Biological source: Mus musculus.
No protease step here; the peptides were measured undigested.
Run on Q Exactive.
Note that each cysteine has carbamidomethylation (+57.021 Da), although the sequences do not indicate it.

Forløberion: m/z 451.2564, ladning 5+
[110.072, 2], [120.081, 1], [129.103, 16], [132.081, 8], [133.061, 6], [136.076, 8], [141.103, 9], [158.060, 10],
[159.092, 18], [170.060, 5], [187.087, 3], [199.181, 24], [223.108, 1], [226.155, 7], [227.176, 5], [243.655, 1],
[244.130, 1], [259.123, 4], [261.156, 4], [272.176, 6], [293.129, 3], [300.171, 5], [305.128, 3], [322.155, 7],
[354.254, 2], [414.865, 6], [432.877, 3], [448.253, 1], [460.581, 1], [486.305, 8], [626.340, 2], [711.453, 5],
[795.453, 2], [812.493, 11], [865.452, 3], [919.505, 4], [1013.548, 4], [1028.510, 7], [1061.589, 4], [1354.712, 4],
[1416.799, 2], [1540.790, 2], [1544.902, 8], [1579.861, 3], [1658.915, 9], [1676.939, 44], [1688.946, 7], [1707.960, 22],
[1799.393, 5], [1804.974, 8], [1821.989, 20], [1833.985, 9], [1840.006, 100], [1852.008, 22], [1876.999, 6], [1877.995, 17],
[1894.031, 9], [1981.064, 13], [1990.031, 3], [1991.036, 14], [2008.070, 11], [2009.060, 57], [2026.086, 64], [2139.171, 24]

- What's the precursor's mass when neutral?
  2251.246 Da; that is (m/z − 1.00728) times 5.

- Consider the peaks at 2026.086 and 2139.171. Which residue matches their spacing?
  The spacing of 113.085 matches leucine or isoleucine (L/I), whose residue mass is 113.084.

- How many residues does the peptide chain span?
  Length: 18 residues.

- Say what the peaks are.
  133.061  y1
261.156  y2
486.305  y4
243.655  y4^2
711.453  y6
812.493  y7
795.453  y13^2
1676.939  y14
1840.006  y15
2026.086  y16
1013.548  y16^2
2139.171  y17
227.176  b2
244.130  y2-NH3
1658.915  y14-H2O
1821.989  y15-H2O
2008.070  y16-H2O
2009.060  y16-NH3
199.181  a2
226.155  PK internal
272.176  LW-CO internal
300.171  LW internal
136.076  immonium Y
159.092  immonium W

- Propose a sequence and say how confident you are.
  1. LLWYSSKRKYDTPKPKKN, 0.99

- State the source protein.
  Translocon-associated protein subunit beta (Ssr2, Q9CPW5), residues 166 to 183.

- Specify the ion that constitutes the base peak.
  You are looking at y15 at m/z 1840.006, which corresponds to the last 15 residues (YSSKRKYDTPKPKKN), charge 1+.

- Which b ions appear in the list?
  b2.